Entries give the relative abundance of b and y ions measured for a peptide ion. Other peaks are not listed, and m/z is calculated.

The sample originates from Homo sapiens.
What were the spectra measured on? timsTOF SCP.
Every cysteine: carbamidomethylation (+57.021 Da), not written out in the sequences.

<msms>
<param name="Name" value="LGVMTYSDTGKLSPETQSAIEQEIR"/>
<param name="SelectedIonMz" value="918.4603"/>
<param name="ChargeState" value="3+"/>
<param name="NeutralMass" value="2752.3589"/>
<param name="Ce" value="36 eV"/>
<MZ>270.181 288.203 401.222 417.246 473.254 502.269 537.283 545.304 587.807 633.824 665.333 674.347 677.340 700.854 744.370 752.365 787.431 800.912 840.911 858.468 945.500 1001.508 1040.517 1045.024 1073.559 1126.556 1177.079 1242.600 1303.649</MZ>
<RelativeIntensity>764 438 510 408 662 571 214 693 662 836 214 703 662 652 785 418 703 999 408 469 500 387 92 255 428 510 418 520 122</RelativeIntensity>
<assignment>"b3" "y2" "b4" "y3" "y8^2" "b5" "y9^2" "y4" "y10^2" "b12^2" "b6" "y5" "b13^2" "y12^2" "y13^2" "b7" "y6" "y14^2" "b16^2" "y7" "y8" "y18^2" "b20^2" "y19^2" "y9" "y20^2" "y21^2" "y22^2" "y11"</assignment>
</msms>

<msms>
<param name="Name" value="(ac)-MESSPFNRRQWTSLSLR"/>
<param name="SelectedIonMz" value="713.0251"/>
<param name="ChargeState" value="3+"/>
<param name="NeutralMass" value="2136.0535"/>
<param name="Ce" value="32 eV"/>
<MZ>303.101 390.133 477.165 573.823 575.351 638.299 676.399 782.429 825.378 862.478 925.436 981.978 990.537</MZ>
<RelativeIntensity>184 999 561 683 579 859 79 324 473 438 727 482 219</RelativeIntensity>
<assignment>"b2" "b3" "b4" "y9^2" "y5" "b10^2" "y6" "y12^2" "b13^2" "y7" "b15^2" "b16^2" "y8"</assignment>
</msms>

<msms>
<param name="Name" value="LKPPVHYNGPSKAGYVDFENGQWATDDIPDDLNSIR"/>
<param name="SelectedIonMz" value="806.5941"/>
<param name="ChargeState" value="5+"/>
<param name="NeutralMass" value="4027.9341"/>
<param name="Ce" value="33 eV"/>
<MZ>242.186 288.203 375.235 465.238 489.278 602.362 636.807 695.385 717.389 832.416 929.469 1272.607</MZ>
<RelativeIntensity>365 480 128 999 532 301 359 346 327 403 577 384</RelativeIntensity>
<assignment>"b2" "y2" "y3" "y8^2" "y4" "y5" "y11^2" "b13^2" "y6" "y7" "y8" "y11"</assignment>
</msms>

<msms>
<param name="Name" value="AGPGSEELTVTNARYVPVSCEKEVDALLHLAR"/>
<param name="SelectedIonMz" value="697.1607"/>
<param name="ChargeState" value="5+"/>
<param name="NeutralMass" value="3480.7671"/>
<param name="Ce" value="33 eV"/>
<MZ>248.653 283.140 359.240 370.172 496.299 609.383 697.394 722.467 741.341 908.531 968.520 1007.600</MZ>
<RelativeIntensity>535 394 373 565 626 484 999 323 101 726 242 383</RelativeIntensity>
<assignment>"y4^2" "b4" "y3" "b5" "y4" "y5" "y12^2" "y6" "b8" "y8" "y17^2" "y9"</assignment>
</msms>

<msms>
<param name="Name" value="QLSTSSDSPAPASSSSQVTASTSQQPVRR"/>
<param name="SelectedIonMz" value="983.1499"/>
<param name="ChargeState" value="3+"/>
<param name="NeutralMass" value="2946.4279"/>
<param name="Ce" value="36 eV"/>
<MZ>242.150 517.262 719.321 806.353 1071.549 1216.094</MZ>
<RelativeIntensity>978 187 708 94 656 999</RelativeIntensity>
<assignment>"b2" "b5" "b7" "b8" "y21^2" "y24^2"</assignment>
</msms>

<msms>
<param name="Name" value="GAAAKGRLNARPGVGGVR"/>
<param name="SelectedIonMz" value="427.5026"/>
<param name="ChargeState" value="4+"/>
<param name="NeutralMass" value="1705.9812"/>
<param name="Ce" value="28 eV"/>
<MZ>321.190 331.209 388.230 399.241 434.759 456.257 487.299 491.781 544.320 548.323 582.341 626.373 641.373</MZ>
<RelativeIntensity>432 643 500 749 739 509 423 855 365 557 999 461 720</RelativeIntensity>
<assignment>"y7^2" "y3" "y4" "y8^2" "y9^2" "b6" "y5" "y10^2" "y6" "y11^2" "b12^2" "y12^2" "y7"</assignment>
</msms>

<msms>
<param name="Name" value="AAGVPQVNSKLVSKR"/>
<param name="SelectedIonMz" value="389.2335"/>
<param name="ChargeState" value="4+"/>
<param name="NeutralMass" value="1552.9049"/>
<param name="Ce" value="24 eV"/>
<MZ>390.246 489.314 515.822 579.851 602.398 817.525 1030.637</MZ>
<RelativeIntensity>842 999 771 942 913 585 642</RelativeIntensity>
<assignment>"y3" "y4" "y9^2" "y10^2" "y5" "y7" "y9"</assignment>
</msms>

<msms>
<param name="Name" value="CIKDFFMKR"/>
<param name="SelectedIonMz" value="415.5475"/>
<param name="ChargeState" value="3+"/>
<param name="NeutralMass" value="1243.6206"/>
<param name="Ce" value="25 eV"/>
<MZ>274.122 291.165 303.214 364.699 402.217 406.194 422.213 434.254 486.260 517.244 581.323 664.312 728.391 843.418</MZ>
<RelativeIntensity>671 599 735 743 384 823 751 999 496 687 591 392 392 288</RelativeIntensity>
<assignment>"b2" "y4^2" "y2" "y5^2" "b3" "b6^2" "y6^2" "y3" "y7^2" "b4" "y4" "b5" "y5" "y6"</assignment>
</msms>

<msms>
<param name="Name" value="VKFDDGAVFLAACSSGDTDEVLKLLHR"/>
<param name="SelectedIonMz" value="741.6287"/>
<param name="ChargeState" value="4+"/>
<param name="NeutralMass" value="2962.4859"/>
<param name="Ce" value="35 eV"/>
<MZ>312.178 333.724 390.266 416.714 425.262 490.248 490.266 504.322 538.346 546.790 561.835 582.308 605.293 612.359 666.441 669.872 698.383 733.352 741.899 779.525 785.415 832.420 865.431 878.593 900.949 936.468 979.488 993.010 1007.636 1066.544 1092.572 1163.609 1234.647</MZ>
<RelativeIntensity>383 559 251 488 327 455 241 521 388 360 450 346 104 189 365 355 497 104 653 317 426 298 999 128 279 421 151 336 237 194 194 142 99</RelativeIntensity>
<assignment>"y2" "y5^2" "y6^2" "b8^2" "y3" "b9^2" "b4" "y8^2" "y4" "b10^2" "y9^2" "b11^2" "b5" "y10^2" "y5" "y11^2" "y12^2" "b7" "y13^2" "y6" "y14^2" "b8" "y15^2" "y7" "y16^2" "y17^2" "b9" "y18^2" "y8" "y19^2" "b10" "b11" "b12"</assignment>
</msms>